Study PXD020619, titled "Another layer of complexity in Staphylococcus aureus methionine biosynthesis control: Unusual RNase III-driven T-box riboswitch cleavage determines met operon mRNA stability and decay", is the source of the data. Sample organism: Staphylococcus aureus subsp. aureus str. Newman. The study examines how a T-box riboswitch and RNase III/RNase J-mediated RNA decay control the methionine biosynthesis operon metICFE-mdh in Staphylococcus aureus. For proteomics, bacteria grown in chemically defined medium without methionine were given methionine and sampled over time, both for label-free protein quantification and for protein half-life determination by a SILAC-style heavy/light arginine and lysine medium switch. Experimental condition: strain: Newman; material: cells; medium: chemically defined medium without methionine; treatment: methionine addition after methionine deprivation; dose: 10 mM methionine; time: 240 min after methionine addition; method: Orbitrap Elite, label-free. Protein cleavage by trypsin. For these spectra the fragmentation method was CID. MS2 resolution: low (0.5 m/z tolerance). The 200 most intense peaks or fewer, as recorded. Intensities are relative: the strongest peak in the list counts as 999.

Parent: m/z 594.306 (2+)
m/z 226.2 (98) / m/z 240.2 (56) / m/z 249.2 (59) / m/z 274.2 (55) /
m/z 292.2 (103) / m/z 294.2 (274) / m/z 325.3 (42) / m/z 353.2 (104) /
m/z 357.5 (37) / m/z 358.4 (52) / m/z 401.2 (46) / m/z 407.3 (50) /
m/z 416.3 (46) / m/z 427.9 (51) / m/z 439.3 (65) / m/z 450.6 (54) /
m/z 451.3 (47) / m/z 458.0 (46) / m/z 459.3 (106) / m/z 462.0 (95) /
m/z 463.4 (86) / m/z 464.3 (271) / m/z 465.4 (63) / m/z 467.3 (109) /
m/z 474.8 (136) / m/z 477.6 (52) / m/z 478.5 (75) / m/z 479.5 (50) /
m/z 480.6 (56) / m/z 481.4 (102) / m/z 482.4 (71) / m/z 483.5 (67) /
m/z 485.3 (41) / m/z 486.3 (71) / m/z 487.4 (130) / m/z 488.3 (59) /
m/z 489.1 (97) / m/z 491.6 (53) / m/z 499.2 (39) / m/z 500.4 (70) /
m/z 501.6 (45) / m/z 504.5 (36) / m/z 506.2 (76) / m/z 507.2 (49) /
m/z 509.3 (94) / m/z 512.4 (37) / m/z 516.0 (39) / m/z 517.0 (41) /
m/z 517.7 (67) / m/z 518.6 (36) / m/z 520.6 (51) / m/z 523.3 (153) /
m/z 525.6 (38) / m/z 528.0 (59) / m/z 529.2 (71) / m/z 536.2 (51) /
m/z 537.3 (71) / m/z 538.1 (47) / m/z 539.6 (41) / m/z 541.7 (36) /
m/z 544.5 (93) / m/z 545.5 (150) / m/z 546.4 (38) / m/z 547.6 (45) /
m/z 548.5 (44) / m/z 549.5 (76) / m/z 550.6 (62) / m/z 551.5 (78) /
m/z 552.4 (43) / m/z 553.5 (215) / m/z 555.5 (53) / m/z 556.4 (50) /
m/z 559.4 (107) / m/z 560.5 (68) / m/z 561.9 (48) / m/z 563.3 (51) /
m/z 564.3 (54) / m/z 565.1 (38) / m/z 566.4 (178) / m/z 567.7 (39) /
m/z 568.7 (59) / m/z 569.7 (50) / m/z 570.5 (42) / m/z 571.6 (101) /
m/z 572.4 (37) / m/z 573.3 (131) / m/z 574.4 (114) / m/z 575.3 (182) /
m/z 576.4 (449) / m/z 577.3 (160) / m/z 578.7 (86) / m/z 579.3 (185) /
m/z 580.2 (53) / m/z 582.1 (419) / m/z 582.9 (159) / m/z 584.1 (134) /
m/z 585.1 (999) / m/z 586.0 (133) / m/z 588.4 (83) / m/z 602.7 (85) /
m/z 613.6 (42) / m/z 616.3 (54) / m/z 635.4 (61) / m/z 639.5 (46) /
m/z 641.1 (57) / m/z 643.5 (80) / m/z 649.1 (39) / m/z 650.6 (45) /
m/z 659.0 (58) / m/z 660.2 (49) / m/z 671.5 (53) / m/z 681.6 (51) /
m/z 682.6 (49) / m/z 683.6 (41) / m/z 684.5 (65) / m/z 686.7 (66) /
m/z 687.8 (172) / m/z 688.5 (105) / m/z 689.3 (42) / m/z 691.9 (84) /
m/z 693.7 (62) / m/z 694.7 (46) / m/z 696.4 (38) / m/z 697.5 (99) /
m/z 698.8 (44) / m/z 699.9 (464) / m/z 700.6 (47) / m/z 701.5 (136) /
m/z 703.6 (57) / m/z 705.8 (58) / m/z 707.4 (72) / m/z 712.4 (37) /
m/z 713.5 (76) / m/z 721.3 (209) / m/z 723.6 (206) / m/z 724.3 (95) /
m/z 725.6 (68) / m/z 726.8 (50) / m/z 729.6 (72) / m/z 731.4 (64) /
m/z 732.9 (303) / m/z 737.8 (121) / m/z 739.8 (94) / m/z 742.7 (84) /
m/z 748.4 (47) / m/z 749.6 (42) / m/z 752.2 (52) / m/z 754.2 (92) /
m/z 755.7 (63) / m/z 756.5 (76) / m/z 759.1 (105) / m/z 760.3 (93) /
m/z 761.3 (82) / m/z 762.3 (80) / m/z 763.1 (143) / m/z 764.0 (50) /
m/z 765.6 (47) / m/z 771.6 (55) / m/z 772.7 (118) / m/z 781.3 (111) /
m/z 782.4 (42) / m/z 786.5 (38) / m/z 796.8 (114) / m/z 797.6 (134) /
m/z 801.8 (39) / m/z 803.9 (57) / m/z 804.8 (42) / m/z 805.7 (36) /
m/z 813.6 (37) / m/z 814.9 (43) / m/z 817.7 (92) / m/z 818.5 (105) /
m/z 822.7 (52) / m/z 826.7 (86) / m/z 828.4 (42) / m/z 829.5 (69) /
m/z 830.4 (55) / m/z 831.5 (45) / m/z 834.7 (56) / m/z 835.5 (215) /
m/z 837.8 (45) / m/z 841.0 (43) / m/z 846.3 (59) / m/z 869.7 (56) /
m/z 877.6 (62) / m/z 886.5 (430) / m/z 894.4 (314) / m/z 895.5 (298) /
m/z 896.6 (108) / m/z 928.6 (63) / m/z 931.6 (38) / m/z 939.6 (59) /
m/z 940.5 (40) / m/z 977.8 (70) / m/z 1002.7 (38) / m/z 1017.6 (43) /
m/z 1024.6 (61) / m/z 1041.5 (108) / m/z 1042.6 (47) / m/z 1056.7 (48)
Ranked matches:
1. (-17.03)-QQLNEQGIFK, 0.99
PTMs: cyclisation to pyroglutamate on the N-terminus | Elemental formula: C53H82N14O17 | Monoisotopic mass: 1186.5982 Da | Explained intensity: 19% | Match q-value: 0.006 | Taxon: Staphylococcus aureus
Ions assigned: 294.2 [y2+]; 407.3 [y3+]; 464.3 [y4+]; 721.3 [y6+]; 835.5 [y7+]; 474.8 [y8++]; 240.2 [b2+]; 353.2 [b3+]; 467.3 [b4+]; 781.3 [b7+]; 894.4 [b8+]; 1041.5 [b9+]; 575.3 [y5-NH3+]; 818.5 [y7-NH3+]; 439.3 [a4+]; 585.1 [precursor-H2O++]; 465.4 [y4+ iso1]; 782.4 [b7+ iso1]; 1042.6 [b9+ iso1]